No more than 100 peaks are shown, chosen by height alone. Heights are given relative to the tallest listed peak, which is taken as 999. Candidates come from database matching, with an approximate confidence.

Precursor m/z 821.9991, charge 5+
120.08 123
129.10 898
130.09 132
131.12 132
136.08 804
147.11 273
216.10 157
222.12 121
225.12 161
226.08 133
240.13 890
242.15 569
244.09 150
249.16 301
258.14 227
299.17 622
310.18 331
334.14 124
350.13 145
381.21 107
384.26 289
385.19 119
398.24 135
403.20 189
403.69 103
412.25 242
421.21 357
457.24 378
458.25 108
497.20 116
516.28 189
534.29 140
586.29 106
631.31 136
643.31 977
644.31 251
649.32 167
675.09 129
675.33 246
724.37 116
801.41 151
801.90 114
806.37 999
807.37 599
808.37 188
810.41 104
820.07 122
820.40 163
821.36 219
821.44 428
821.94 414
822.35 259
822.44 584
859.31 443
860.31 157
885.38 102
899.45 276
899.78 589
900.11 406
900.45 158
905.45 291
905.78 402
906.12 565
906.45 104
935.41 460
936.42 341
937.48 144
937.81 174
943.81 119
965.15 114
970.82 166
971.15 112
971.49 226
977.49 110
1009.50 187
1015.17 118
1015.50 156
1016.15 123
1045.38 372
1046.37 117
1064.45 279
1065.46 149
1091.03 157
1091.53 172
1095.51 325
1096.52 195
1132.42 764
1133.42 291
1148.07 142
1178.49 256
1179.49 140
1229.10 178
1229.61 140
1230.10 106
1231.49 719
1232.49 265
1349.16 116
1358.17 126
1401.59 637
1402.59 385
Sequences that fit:
1. EKYIDQEELNKTKPIWTRNPDDITNEEYGEFYK (0.99)
Modified residues: none
Elemental formula: C184H273N45O62
Monoisotopic mass: 4104.9593 Da
Mass error: -0.0 ppm
Backbone bonds with an ion: 15 of 32
Measured neutral mass: 4104.959 Da
Labelled peaks:
120.08	imm. F
129.10	y1-H2O
130.09	y1-NH3
136.08	imm. Y
147.11	y1
216.10	TN internal
240.13	b2-H2O
244.09	DQ internal
258.14	b2
310.18	y2
334.14	GEF internal
350.13	EYG internal
403.20	b3-H2O
403.69	y6^2
421.21	b3
457.24	y3
458.25	y3 isotope
497.20	YGEF internal
516.28	b4-H2O
534.29	b4
586.29	y4
631.31	b5-H2O
643.31	y5
644.31	y5 isotope
649.32	b5
801.41	b13-H2O^2
801.90	b13-H2O^2 isotope
806.37	y6
807.37	y6 isotope
808.37	y6 2nd isotope
810.41	b13^2
905.45	b22^3
905.78	b22^3 isotope
906.12	b22^3 2nd isotope
906.45	b22^3 3rd isotope
935.41	y7
936.42	y7 isotope
1064.45	y8
1065.46	y8 isotope
1178.49	y9
1179.49	y9 isotope
1349.16	b22-NH3^2

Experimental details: The sample is from Homo sapiens. Recorded for this sample: clinical group: histologically normal; time: fetal; material: testis; extract: basic reversed-phase peptide fractionation; method: basic reversed-phase fractionation, LTQ Orbitrap Elite; fraction: 17. The proteins underwent trypsin digestion. Precursor fragmentation: HCD.